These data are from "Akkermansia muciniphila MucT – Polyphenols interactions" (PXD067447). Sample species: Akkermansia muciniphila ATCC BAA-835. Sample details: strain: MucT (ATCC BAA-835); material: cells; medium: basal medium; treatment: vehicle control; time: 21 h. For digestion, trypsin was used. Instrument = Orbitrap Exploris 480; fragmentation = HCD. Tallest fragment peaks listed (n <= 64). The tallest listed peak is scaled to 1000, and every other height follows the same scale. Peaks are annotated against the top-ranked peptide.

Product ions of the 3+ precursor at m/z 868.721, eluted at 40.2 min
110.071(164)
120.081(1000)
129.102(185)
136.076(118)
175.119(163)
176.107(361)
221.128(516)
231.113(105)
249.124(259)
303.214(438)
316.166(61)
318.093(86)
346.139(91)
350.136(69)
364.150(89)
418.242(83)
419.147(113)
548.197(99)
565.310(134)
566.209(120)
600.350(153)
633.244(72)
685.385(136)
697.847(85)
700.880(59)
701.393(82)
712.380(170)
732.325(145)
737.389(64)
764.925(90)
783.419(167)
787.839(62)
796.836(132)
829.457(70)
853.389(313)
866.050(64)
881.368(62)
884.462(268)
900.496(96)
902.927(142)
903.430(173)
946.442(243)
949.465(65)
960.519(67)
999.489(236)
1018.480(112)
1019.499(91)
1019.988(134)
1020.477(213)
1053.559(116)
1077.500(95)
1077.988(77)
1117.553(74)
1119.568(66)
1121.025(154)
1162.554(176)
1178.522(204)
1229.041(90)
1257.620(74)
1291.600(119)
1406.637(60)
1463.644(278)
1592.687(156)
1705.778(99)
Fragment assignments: 175.119 y1 +R; 303.214 y2 +K; 418.242 y3 +D; 565.310 y4 +F; 712.380 y5 +F; 783.419 y6 +A; 884.462 y7 +T; 999.489 y8 +D; 1162.554 y9 +Y; 1291.600 y10 +E; 1406.637 y11 +D; 1463.644 y12 +G; 732.325 y12++; 1592.687 y13 +E; 1705.778 y14 +L; 853.389 y14++; 902.927 y15++ +V; 946.442 y16++ +S; 1077.500 y18++ +DF; 1178.522 y20++ +DS; 1229.041 y21++ +T; 249.124 b2 +FT; 364.150 b3 +D; 566.209 b5 +SD; 787.839 y13-H2O++; 231.113 b2-H2O; 346.139 b3-H2O; 548.197 b5-H2O; 881.368 b8-H2O; 221.128 a2; 318.093 int DSD; 350.136 int SDF; 120.081 imm F; 136.076 imm Y; 903.430 y15++ iso1
Top hit: FTDSDFSVLEGDEYDTAFFDKR (confidence 0.99)
Chemical formula: C117H162N26O42 | Monoisotopic mass: 2603.1340 Da | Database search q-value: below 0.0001 | Source protein: UDP-N-acetylmuramate (Amuc_0681, B2UPY3) | Protein positions: 151-172 | Neutral mass: 2603.141 Da | Order not shown by the fragments: none